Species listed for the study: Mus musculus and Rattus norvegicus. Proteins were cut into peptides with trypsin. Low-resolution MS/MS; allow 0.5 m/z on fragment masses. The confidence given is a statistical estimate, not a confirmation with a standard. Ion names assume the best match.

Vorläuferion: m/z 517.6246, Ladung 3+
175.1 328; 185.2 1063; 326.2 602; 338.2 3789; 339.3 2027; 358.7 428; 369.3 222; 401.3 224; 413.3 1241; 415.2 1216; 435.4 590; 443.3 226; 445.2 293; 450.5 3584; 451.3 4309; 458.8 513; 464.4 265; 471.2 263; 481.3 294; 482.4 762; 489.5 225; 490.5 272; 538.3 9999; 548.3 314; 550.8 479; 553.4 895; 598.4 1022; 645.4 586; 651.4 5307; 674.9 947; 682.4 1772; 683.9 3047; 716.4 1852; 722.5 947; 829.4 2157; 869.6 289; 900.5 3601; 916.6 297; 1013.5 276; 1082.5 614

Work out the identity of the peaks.
538.3 -> y4; 651.4 -> y5; 338.2 -> y2; 900.5 -> b8; 450.5 -> b8^2; 829.4 -> b7; 682.4 -> b6-18; 415.2 -> b7^2; 598.4 -> b11-18^2; 722.5 -> y6; 326.2 -> y5^2; 175.1 -> y1; 481.3 -> y8-18^2; 1013.5 -> b9; 490.5 -> y8^2

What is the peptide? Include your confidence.
FITPLKEALEAYR
Posterior probability: 0.98

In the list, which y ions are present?
y1, y2, y4, y5, y6 and y8.

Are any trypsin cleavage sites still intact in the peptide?
n = 1; after K6.

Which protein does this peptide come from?
DNA polymerase epsilon subunit 3 (Pole3, Q9JKP7, Mus musculus), residues 81 to 93.

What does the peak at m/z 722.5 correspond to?
The ion observed at m/z 722.5 is y6. It represents the last 6 residues (ALEAYR), charge 1+.